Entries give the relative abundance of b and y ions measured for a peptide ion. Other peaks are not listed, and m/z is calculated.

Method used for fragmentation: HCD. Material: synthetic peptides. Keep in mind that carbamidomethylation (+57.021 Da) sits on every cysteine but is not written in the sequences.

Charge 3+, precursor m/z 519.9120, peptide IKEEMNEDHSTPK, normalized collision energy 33
147.113 [0.23] = y1
242.186 [0.28] = b2
244.166 [1.00] = y2
285.156 [0.18] = y5 2+
342.669 [0.16] = y6 2+
345.213 [0.20] = y3
371.229 [0.13] = b3
407.190 [0.03] = y7 2+
432.245 [0.24] = y4
437.702 [0.02] = b7 2+
464.212 [0.15] = y8 2+
500.271 [0.02] = b4
529.732 [0.36] = y9 2+
563.745 [0.06] = b9 2+
569.304 [0.32] = y5
594.253 [0.24] = y10 2+
607.261 [0.04] = b10 2+
631.312 [0.03] = b5
657.785 [0.07] = b11 2+
658.775 [0.92] = y11 2+
684.331 [0.30] = y6
722.822 [0.81] = y12 2+
745.355 [0.03] = b6
813.374 [0.22] = y7
874.398 [0.02] = b7
927.417 [0.31] = y8
989.424 [0.06] = b8
1058.457 [0.25] = y9
1187.500 [0.06] = y10
1316.542 [0.04] = y11

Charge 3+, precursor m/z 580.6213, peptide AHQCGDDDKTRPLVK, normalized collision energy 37
147.113 [0.27] = y1
209.103 [1.00] = b2
246.181 [0.08] = y2
249.100 [0.05] = b4 2+
337.162 [0.19] = b3
421.285 [0.09] = y7 2+
456.318 [0.11] = y4
478.798 [0.12] = y8 2+
536.311 [0.05] = y9 2+
612.419 [0.06] = y5
622.336 [0.06] = y11 2+
642.773 [0.02] = b11 2+
669.241 [0.03] = b6
702.351 [0.21] = y12 2+
713.467 [0.22] = y6
747.841 [0.15] = b13 2+
766.380 [0.09] = y13 2+
784.268 [0.04] = b7
797.376 [0.04] = b14 2+
841.562 [0.10] = y7
899.295 [0.04] = b8
956.589 [0.08] = y8
1071.616 [0.04] = y9
1243.664 [0.11] = y11

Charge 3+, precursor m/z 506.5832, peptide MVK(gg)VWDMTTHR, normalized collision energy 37
175.119 [1.00] = y1
207.116 [0.11] = y3 2+
231.116 [0.10] = b2
312.178 [0.26] = y2
413.226 [0.58] = y3
473.254 [0.29] = b3
514.273 [0.97] = y4
572.322 [0.17] = b4
644.317 [0.08] = y9 2+
645.314 [0.65] = y5
760.341 [0.57] = y6
946.420 [0.68] = y7
1045.488 [0.30] = y8

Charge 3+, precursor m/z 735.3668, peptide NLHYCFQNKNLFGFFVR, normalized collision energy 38
175.119 [0.55] = y1
228.134 [0.11] = b2
274.187 [0.06] = y2
365.193 [0.61] = b3
418.181 [0.10] = b6 2+
421.256 [0.09] = y3
528.257 [0.15] = b4
568.324 [0.10] = y4
625.346 [0.66] = y5
660.301 [0.06] = b10 2+
688.287 [0.16] = b5
772.414 [1.00] = y6
835.356 [0.08] = b6
838.922 [0.03] = y13 2+
885.498 [0.76] = y7
920.454 [0.02] = y14 2+
963.414 [0.08] = b7
988.983 [0.03] = y15 2+
999.541 [0.76] = y8
1077.457 [0.06] = b8
1127.636 [0.12] = y9
1241.679 [0.11] = y10
1516.806 [0.02] = y12

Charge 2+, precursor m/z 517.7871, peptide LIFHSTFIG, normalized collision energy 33
189.123 [0.55] = y2
227.175 [0.16] = b2
336.192 [0.07] = y3
511.303 [0.23] = b4
598.335 [0.20] = b5
699.382 [0.50] = b6
846.451 [1.00] = b7

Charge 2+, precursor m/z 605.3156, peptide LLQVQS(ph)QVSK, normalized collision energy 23
147.113 [0.17] = y1
227.175 [0.78] = b2
355.234 [1.00] = b3
454.302 [0.32] = b4
492.232 [0.77] = y8 2+
548.774 [0.28] = y9 2+
582.361 [0.20] = b5
628.270 [0.48] = y5
756.329 [0.26] = y6
855.397 [0.81] = y7
983.456 [0.51] = y8

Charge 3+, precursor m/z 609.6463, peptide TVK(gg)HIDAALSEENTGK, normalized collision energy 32
147.113 [0.06] = y1
201.123 [0.13] = b2
204.134 [0.06] = y2
305.182 [0.10] = y3
404.719 [0.07] = b6 2+
419.225 [0.13] = y4
440.238 [0.08] = b7 2+
475.756 [0.10] = b8 2+
532.298 [0.04] = b9 2+
548.267 [0.18] = y5
580.320 [0.08] = b4
677.310 [0.24] = y6
692.839 [0.06] = y13 2+
693.404 [0.03] = b5
764.342 [1.00] = y7
808.431 [0.04] = b6
813.908 [0.20] = y14 2+
863.442 [0.07] = y15 2+
877.426 [0.33] = y8
879.468 [0.10] = b7
948.463 [0.07] = y9
950.505 [0.34] = b8
1019.500 [0.07] = y10
1063.589 [0.04] = b9
1134.527 [0.08] = y11
1247.611 [0.03] = y12

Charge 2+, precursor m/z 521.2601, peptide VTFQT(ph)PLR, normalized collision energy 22
175.119 [0.08] = y1
201.123 [0.52] = b2
385.256 [0.25] = y3
421.202 [1.00] = y6 2+
471.726 [0.41] = y7 2+
476.250 [0.05] = b4
566.270 [0.17] = y4
694.328 [0.27] = y5
841.397 [0.93] = y6
942.444 [0.23] = y7

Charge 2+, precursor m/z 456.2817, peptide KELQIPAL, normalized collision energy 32
132.102 [0.38] = y1
203.139 [0.13] = y2
250.147 [0.06] = b4 2+
258.145 [0.09] = b2
300.192 [0.83] = y3
306.689 [0.01] = b5 2+
371.229 [0.18] = b3
413.276 [0.06] = y4
499.287 [0.34] = b4
612.372 [1.00] = b5
709.424 [0.02] = b6
780.461 [0.21] = b7

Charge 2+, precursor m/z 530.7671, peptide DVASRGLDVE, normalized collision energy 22
148.060 [1.00] = y1
215.103 [0.95] = b2
247.129 [0.37] = y2
286.140 [0.16] = b3
350.193 [0.02] = b7 2+
362.156 [0.10] = y3
373.172 [0.02] = b4
407.706 [0.18] = b8 2+
423.719 [0.22] = y8 2+
457.241 [0.23] = b9 2+
473.254 [0.02] = y9 2+
529.273 [0.06] = b5
532.261 [0.01] = y5
688.362 [0.02] = y6
699.378 [0.21] = b7
775.394 [0.16] = y7
814.405 [0.49] = b8
846.432 [0.68] = y8
913.474 [0.43] = b9

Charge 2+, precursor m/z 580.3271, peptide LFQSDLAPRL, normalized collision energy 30
132.102 [0.84] = y1
261.160 [0.35] = b2
288.203 [0.06] = y2
385.256 [0.40] = y3
389.218 [0.08] = b3
450.251 [0.09] = y8 2+
456.293 [0.50] = y4
514.780 [0.15] = b9 2+
523.785 [0.18] = y9 2+
569.377 [0.39] = y5
684.404 [0.24] = y6
771.436 [1.00] = y7
899.495 [0.79] = y8
1046.563 [0.14] = y9